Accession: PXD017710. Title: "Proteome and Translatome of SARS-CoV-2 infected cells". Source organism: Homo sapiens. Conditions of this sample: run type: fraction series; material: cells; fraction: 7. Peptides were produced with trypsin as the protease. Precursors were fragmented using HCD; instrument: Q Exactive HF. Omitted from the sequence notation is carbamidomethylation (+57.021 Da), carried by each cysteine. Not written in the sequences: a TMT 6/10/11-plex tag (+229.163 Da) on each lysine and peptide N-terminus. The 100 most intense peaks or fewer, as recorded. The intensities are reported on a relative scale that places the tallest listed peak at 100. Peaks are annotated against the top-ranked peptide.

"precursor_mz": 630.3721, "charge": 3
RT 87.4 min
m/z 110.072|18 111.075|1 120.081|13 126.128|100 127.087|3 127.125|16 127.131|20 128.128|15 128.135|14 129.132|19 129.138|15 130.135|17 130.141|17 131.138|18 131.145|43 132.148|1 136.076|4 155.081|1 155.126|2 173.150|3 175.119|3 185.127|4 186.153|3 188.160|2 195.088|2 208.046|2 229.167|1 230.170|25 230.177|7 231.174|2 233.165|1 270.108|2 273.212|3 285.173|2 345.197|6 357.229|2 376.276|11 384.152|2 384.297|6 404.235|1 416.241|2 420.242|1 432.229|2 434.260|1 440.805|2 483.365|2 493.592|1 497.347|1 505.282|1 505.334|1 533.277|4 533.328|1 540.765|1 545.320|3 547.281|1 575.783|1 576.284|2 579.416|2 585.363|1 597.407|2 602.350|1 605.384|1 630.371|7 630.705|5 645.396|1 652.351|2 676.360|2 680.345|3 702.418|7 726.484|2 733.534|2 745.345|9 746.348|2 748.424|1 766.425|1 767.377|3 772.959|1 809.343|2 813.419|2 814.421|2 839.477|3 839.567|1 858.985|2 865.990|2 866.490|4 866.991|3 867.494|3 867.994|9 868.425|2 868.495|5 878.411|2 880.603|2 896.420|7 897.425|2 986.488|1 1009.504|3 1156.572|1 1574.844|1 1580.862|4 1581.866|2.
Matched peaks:
y1 376.276
y2 733.534
y3 880.603
y3(2+) 440.805
y4(2+) 497.347
y6(2+) 605.384
y9(2+) 772.959
b1 345.197
b2 432.229
b3 533.277
b4 680.345
b5 767.377
b6 896.420
b7 1009.504
b8 1156.572
b6-H2O 878.411
a2 404.235
a3 505.282
a4 652.351
a6 868.425
prec(3+) 630.371
immonium F 120.081
whole tag 230.170
reporter ion 126.128
reporter ion 127.125
reporter ion 127.131
reporter ion 128.128
reporter ion 128.135
reporter ion 129.132
reporter ion 129.138
reporter ion 130.135
reporter ion 130.141
reporter ion 131.138
reporter ion 131.145
reporter ion 13C 132.148
whole tag 13C 231.174
prec(3+) 13C 630.705
b6 13C 897.425
Assignment: N(+0.98)STFSEIFKK (99%)
Elemental formula: C79[13C]12H144N15[15N]3O24; Theoretical neutral mass: 1888.0915 Da; Precursor error: +1.6 ppm; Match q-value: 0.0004; Protein match: Transketolase (TKT, P29401); Taxon: Homo sapiens